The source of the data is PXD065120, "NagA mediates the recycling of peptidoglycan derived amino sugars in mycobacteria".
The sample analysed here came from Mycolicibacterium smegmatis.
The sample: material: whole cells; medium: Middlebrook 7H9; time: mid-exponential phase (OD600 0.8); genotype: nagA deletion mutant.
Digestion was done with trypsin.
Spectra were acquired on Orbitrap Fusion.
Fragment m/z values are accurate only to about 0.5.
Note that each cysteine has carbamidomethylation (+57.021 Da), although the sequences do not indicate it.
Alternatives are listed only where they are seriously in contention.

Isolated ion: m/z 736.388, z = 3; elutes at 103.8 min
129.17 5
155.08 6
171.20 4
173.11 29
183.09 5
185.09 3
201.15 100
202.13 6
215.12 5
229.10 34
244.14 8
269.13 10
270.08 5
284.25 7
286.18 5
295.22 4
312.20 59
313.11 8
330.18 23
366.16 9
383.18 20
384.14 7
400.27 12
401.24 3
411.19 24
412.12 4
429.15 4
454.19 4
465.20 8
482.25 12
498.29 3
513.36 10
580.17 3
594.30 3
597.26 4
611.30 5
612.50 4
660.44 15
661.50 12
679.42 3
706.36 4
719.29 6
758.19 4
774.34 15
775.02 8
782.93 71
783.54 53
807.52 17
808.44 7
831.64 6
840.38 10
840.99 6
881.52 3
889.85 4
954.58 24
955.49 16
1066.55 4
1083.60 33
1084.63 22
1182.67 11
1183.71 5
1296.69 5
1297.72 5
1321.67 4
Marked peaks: 129.17 y1-18; 201.15 a2; 229.10 b2; 244.14 y2; 312.20 b3-18; 330.18 b3; 383.18 y3-17; 384.14 y3-17 M+1; 400.27 y3; 411.19 b4-18; 412.12 b4-18 M+1; 429.15 b4; 513.36 y4; 660.44 y5; 706.36 y11^2+; 774.34 b14^2+; 782.93 y13^2+; 807.52 y6; 808.44 y6 M+1; 840.38 y14^2+; 954.58 y7; 955.49 y7 M+1; 1066.55 y8-17; 1083.60 y8; 1084.63 y8 M+1; 1182.67 y9; 1183.71 y9 M+1; 1296.69 y10; 1297.72 y10 M+1
Leading candidate: DLTVVDPGNNVEFFFLRPK
How sure: secure, 99%
PTMs: none | Theoretical neutral mass: 2206.1423 Da | Intensity explained: 68% | Bond coverage: 15 of 18 | Source protein: ATP phosphoribosyltransferase (hisG, A0QZX1) | Protein positions: 37-55 | Species: Mycolicibacterium smegmatis